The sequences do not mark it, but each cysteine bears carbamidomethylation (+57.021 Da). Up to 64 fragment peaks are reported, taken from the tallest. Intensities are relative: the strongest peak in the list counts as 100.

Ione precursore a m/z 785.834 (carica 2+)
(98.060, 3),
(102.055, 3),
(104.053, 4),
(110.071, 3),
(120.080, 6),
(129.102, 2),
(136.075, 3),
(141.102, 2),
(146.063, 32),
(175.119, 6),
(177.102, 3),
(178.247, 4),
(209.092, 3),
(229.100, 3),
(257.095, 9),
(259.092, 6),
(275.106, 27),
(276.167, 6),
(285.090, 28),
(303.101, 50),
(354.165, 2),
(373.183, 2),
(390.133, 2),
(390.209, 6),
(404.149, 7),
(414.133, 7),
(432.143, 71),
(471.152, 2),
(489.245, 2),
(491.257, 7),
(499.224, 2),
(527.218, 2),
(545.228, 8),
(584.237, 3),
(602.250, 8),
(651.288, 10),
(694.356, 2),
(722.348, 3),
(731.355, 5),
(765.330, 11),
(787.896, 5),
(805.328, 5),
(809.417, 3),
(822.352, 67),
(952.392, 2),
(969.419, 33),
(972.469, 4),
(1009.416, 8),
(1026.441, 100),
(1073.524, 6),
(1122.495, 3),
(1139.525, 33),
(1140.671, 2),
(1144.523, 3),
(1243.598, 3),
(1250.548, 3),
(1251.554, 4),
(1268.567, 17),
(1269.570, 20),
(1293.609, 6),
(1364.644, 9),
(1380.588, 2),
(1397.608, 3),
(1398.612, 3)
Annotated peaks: 175.119 -> y1; 276.167 -> y2; 390.209 -> y3; 491.257 -> y4; 651.288 -> y5; 765.330 -> y6; 822.352 -> y7; 969.419 -> y8; 1026.441 -> y9; 1139.525 -> y10; 1268.567 -> y11; 1397.608 -> y12; 303.101 -> b2; 432.143 -> b3; 545.228 -> b4; 602.250 -> b5; 373.183 -> y3-NH3; 805.328 -> y7-NH3; 952.392 -> y8-NH3; 1009.416 -> y9-NH3; 1122.495 -> y10-NH3; 1250.548 -> y11-H2O; 1380.588 -> y12-NH3; 285.090 -> b2-H2O; 414.133 -> b3-H2O; 527.218 -> b4-H2O; 584.237 -> b5-H2O; 146.063 -> a1; 275.106 -> a2; 404.149 -> a3; 259.092 -> internal-EE; 102.055 -> imm(E); 104.053 -> imm(M); 120.080 -> imm(F); 1251.554 -> y11-H2O M+1; 1269.570 -> y11 M+1; 1398.612 -> y12 M+1
Candidates, best first:
1) [+42.0106]-MEELGFGNCTNTR | toss-up

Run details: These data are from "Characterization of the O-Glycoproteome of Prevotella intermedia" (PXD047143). The specimen is from Prevotella intermedia ATCC 25611 = DSM 20706. Digestion: trypsin. Note that the instrument was Orbitrap Fusion Lumos.